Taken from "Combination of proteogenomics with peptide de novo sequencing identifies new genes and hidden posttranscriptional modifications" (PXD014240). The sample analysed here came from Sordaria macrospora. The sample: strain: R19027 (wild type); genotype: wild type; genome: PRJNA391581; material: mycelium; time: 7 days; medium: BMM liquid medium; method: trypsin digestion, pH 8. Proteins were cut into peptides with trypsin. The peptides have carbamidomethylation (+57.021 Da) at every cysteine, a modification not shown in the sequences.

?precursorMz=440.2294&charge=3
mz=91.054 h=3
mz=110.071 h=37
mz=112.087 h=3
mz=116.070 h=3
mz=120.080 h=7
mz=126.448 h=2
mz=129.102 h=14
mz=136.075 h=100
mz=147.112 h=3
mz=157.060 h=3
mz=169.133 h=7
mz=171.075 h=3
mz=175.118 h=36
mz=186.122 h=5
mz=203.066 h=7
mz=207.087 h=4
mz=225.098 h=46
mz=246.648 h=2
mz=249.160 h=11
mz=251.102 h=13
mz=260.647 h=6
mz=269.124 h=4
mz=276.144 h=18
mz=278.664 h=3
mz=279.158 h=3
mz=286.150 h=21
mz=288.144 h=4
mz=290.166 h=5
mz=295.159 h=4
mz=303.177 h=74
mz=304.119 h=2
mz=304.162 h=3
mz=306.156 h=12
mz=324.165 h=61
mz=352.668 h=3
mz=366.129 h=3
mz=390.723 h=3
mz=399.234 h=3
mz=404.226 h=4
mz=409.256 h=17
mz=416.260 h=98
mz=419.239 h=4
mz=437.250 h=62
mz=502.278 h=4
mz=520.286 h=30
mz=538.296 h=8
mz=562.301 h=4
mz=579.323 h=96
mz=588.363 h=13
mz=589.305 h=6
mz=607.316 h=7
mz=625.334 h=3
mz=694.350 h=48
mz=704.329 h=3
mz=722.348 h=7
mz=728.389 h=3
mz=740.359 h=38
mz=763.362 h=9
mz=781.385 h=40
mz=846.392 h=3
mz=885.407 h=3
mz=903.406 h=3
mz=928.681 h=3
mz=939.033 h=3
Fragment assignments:
175.118: y(1) +R
303.177: y(2) +Q
416.260: y(3) +I
579.323: y(4) +Y
290.166: y(4)^2
694.350: y(5) +D
781.385: y(6) +S
225.098: b(2) +HS
324.165: b(3) +V
437.250: b(4) +I
538.296: b(5) +T
625.334: b(6) +S
740.359: b(7) +D
286.150: y(2)-NH3
399.234: y(3)-NH3
562.301: y(4)-NH3
207.087: b(2)-H2O
306.156: b(3)-H2O
419.239: b(4)-H2O
520.286: b(5)-H2O
260.647: b(5)-H2O^2
607.316: b(6)-H2O
304.162: b(6)-H2O^2
722.348: b(7)-H2O
885.407: b(8)-H2O
409.256: a(4)
203.066: internal-SD
366.129: internal-SDY
110.071: immonium H
112.087: immonium R-NH3
136.075: immonium Y
Sequence: HSVITSDYIQR (very strong, 99%)
Elemental formula: C57H91N17O19
Calculated mass: 1317.6677 Da
Intensity explained: 84%
Bond coverage: 9 of 10
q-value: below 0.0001
From protein: DUF3835 domain-containing protein (SMACR_05774, A0A8S8ZNG6)
Location: 346-356
Protein's organism: Sordaria macrospora
Precursor neutral mass: 1317.666 Da
Order not shown by the fragments: H1-S2